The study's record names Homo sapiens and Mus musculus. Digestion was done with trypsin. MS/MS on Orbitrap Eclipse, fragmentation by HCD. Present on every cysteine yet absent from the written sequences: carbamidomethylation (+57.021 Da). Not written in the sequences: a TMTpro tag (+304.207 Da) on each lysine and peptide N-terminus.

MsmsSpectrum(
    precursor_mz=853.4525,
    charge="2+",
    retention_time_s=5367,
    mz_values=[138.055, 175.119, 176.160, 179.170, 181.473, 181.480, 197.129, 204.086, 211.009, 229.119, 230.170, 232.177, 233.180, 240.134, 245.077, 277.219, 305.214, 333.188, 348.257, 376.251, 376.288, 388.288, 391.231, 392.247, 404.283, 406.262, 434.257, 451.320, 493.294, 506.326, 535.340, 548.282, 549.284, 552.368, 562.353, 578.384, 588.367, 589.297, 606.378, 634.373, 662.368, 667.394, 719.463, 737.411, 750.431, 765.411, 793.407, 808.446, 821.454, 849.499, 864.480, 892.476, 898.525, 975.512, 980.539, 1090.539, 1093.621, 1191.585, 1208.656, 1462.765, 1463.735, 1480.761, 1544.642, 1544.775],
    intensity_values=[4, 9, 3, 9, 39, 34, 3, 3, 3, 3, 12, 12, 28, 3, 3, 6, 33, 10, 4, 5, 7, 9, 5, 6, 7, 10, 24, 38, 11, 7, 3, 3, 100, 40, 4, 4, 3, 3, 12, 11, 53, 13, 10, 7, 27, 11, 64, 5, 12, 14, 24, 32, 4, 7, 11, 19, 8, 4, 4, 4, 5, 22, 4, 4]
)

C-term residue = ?
Lysine, written K.

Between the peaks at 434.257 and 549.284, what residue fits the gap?
A residue mass of 115.027, that of aspartate (D), matches the observed gap of 115.027.

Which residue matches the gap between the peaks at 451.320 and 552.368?
With a residue mass of 101.048, threonine (T) matches the gap of 101.048.

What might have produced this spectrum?
1. EDIMVM(+15.99)DTK [0.99]

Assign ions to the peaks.
451.32 = y1, 552.37 = y2, 667.39 = y3, 434.26 = b1, 549.28 = b2, 662.37 = b3, 793.41 = b4, 892.48 = b5, 535.34 = y2-NH3, 750.43 = y4-CH4SO, 849.50 = y5-CH4SO, 980.54 = y6-CH4SO, 1093.62 = y7-CH4SO, 1208.66 = y8-CH4SO, 975.51 = b6-CH4SO, 1090.54 = b7-CH4SO, 1191.59 = b8-CH4SO, 406.26 = a1, 634.37 = a3, 765.41 = a4, 864.48 = a5, 821.45 = precursor-CH4SO^2, 229.12 = internal DI, 305.21 = intact tag

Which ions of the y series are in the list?
y1, y2 and y3.